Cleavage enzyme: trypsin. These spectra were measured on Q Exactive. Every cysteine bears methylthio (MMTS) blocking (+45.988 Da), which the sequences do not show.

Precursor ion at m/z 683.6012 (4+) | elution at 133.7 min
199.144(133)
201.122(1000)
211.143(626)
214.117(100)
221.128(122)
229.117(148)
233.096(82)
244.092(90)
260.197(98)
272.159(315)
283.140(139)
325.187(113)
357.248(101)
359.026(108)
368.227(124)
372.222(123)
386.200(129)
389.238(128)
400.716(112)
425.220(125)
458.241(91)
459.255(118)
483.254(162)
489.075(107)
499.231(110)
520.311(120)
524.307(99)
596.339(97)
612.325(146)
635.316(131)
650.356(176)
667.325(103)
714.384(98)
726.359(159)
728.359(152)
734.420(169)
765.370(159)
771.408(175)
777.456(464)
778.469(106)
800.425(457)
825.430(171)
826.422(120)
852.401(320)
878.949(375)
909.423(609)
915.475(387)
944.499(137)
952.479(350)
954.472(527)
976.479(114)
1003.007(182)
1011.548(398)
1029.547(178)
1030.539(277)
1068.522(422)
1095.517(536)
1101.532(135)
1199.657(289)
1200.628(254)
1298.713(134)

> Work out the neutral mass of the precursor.
A neutral mass of 2730.376 Da follows from (m/z − 1.00728) × 4.

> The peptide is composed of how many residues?
Length: 24 residues.

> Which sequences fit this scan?
SLANPIMTFSQNEVGLHDTRYPIK
ID confidence: 0.99

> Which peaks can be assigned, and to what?
260.197 is y2, 357.248 is y3, 520.311 is y4, 777.456 is y6, 389.238 is y6^2+, 1029.547 is y8, 1199.657 is y10, 1298.713 is y11, 714.384 is y12^2+, 771.408 is y13^2+, 878.949 is y15^2+, 952.479 is y16^2+, 635.316 is y16^3+, 1003.007 is y17^2+, 1068.522 is y18^2+, 201.122 is b2, 272.159 is b3, 386.200 is b4, 483.254 is b5, 596.339 is b6, 1011.548 is y8-18, 826.422 is y14-18^2+, 211.143 is internal-PI, 229.117 is internal-EV, 233.096 is internal-MT, 244.092 is internal-NE, 283.140 is internal-ANP, 325.187 is internal-NPI

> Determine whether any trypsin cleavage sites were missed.
n = 1; after R20.

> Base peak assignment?
The peak at m/z 201.122 belongs to b2, i.e. the first 2 residues (SL), charge 1+.

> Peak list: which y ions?
y2, y3, y4, y6, y8, y10, y11, y12, y13, y15, y16, y17 and y18.